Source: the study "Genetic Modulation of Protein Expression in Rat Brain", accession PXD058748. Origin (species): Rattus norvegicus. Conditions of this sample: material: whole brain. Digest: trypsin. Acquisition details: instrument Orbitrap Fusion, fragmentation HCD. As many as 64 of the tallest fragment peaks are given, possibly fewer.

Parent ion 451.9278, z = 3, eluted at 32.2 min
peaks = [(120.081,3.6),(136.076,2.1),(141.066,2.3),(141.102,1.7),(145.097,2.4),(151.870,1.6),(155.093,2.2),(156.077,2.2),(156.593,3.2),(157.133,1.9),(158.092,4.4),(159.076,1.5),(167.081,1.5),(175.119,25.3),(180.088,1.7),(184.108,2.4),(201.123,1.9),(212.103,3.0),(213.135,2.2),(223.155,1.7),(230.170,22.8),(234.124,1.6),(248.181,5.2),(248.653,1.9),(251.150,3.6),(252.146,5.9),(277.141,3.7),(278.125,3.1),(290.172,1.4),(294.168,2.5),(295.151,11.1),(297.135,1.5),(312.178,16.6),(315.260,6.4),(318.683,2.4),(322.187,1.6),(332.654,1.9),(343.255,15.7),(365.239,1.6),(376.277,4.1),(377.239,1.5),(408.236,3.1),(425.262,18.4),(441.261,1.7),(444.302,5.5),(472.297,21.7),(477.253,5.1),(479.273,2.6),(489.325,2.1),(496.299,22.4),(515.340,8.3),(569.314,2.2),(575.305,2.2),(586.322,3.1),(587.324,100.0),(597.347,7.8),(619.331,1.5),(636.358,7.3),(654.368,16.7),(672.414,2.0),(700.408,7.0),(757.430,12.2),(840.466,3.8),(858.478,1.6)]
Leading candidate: [+229.1629]-LEDLGTALHR
Estimated probability: 0.99
Mods: a TMT 6/10/11-plex tag on the N-terminus; Molecular formula: C56[13C]4H101N16[15N]O18; Calculated mass: 1352.7615 Da; Precursor error: +0.0 ppm; Explained intensity: 81%; Observed mass: 1352.762 Da; Residues the ladder does not order: none
Peak annotations:
mz,ion
175.119,y1
312.178,y2
156.593,y2++
425.262,y3
213.135,y3++
496.299,y4
248.653,y4++
597.347,y5
654.368,y6
343.255,b1
472.297,b2
587.324,b3
700.408,b4
757.430,b5
858.478,b6
158.092,y1-NH3
294.168,y2-H2O
295.151,y2-NH3
408.236,y3-NH3
479.273,y4-NH3
290.172,y5-H2O++
636.358,y6-H2O
318.683,y6-H2O++
569.314,b3-H2O
840.466,b6-H2O
315.260,a1
444.302,a2
672.414,a4
141.066,int(GT-H2O)
159.076,int(GT)
223.155,int(LH-CO)
251.150,int(LH)
322.187,int(ALH)
230.170,intact tag